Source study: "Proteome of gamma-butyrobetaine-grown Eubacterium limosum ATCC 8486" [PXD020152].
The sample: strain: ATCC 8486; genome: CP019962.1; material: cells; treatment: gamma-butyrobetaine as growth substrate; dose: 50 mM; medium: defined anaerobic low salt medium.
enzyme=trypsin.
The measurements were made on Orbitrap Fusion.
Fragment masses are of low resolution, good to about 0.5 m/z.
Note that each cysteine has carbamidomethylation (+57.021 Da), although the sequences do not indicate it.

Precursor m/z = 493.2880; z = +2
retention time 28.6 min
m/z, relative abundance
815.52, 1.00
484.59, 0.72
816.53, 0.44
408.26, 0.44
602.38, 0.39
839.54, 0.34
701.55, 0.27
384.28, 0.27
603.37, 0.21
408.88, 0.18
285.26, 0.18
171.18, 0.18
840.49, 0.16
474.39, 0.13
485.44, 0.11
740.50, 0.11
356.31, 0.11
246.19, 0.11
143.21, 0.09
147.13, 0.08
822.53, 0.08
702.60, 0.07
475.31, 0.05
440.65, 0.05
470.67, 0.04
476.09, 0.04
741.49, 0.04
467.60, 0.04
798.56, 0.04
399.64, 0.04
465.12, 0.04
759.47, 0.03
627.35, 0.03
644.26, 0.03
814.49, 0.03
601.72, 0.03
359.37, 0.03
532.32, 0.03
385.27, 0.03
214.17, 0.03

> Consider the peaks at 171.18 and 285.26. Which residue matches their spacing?
Taking the difference yields 114.08, in agreement with asparagine (N), residue mass 114.04.

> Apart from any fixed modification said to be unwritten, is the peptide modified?
Nope.

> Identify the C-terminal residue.
Lysine, K.

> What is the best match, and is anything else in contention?
GINVQDLVK (firm)

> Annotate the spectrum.
ion	m/z
a2	143.21
y1	147.13
b2	171.18
y2	246.19
b3	285.26
a4	356.31
y3	359.37
b4	384.28
b4 iso1	385.27
y7 2+	408.26
y4	474.39
y4 iso1	475.31
prec-H2O 2+	484.59
y5	602.38
b6	627.35
y6	701.55
y6 iso1	702.60
b7	740.50
b7 iso1	741.49
y7-NH3	798.56
y7	815.52
y7 iso1	816.53
b8-NH3	822.53
b8	839.54
b8 iso1	840.49

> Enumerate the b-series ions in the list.
b2, b3, b4, b6, b7 and b8.

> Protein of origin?
Citrate synthase (B2M23_17935, A0A1H0MUU0), residues 78 to 86.

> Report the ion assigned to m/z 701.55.
Identity of m/z 701.55: y6 - the last 6 residues (VQDLVK), charge 1+.

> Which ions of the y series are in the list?
y1, y2, y3, y4, y5, y6 and y7.